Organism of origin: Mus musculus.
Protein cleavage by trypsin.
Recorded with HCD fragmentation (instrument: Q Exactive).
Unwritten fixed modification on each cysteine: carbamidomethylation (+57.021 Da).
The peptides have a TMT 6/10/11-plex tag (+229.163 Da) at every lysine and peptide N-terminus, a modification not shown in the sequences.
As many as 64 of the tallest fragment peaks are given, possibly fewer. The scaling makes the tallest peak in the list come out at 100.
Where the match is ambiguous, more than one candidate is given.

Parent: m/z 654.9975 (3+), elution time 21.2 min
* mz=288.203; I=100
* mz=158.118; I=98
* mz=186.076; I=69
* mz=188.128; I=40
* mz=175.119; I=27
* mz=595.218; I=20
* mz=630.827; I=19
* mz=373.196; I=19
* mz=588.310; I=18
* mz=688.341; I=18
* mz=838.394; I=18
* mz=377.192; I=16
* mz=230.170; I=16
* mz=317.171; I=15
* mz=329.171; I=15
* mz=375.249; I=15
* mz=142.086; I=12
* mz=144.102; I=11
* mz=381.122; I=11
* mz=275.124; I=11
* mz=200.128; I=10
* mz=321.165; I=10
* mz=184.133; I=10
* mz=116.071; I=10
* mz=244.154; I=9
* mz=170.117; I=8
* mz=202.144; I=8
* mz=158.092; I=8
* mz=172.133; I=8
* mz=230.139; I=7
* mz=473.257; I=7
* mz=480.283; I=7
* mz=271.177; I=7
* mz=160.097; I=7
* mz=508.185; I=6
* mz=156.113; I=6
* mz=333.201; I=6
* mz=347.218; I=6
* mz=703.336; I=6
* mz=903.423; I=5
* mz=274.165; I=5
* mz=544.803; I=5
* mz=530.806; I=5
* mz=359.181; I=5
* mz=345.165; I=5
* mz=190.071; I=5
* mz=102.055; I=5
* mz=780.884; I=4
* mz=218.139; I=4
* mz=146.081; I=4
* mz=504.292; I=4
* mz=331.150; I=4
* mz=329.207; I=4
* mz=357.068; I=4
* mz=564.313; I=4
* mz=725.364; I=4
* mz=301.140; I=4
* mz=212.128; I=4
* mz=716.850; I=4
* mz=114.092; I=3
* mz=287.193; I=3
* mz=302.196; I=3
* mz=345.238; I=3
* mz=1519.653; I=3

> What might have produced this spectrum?
#1 GGEKEEGDDGQDLR, probability 0.99

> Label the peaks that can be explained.
102.055 imm(E) | 158.092 y(1)-NH3 | 175.119 y(1) | 230.170 tag ion | 271.177 y(2)-NH3 | 287.193 b(1) | 288.203 y(2) | 473.257 b(3) | 480.283 b(5)(2+) | 544.803 b(6)(2+) | 564.313 b(7)-H2O(2+) | 588.310 y(5) | 630.827 b(8)(2+) | 688.341 b(9)(2+) | 703.336 y(6) | 716.850 b(10)(2+) | 780.884 b(11)(2+) | 838.394 b(12)(2+)

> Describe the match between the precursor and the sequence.
The m/z should be 654.9971 in theory, so the error is +0.5 ppm.

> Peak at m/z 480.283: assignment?
The peak at m/z 480.283 is the ion b(5)(2+), which here means the first 5 residues (GGEKE), charge 2+.

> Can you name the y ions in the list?
y1, y2, y5 and y6.

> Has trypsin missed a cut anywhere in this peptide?
1: after K4.